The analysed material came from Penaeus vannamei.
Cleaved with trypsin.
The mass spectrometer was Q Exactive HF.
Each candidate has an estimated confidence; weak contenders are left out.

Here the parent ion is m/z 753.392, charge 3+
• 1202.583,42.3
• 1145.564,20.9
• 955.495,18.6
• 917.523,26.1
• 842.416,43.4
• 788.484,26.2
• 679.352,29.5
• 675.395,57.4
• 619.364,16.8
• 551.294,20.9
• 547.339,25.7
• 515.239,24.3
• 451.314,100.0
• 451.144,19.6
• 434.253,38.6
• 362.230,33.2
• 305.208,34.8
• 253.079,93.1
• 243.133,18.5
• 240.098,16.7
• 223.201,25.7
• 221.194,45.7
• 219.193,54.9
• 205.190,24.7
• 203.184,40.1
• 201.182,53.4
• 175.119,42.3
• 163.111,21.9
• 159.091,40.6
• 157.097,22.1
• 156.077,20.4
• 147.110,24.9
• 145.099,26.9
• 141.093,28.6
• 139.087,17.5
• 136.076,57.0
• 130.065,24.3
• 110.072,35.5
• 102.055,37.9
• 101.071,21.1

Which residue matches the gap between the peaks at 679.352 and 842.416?
The gap amounts to 163.064; the matching residue is tyrosine (Y) at residue mass 163.063.

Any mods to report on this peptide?
Yes, it carries an iTRAQ 8-plex tag on the N-terminus.

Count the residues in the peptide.
Residue count: 15.

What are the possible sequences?
(itraq8)-ELQLEQEELYQTFQR (99%)

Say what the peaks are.
175.119 is y1, 551.294 is y4, 679.352 is y5, 842.416 is y6, 955.495 is y7, 434.253 is b1, 547.339 is b2, 675.395 is b3, 788.484 is b4, 917.523 is b5, 101.071 is Imm-Q, 102.055 is Imm-E, 136.076 is Imm-Y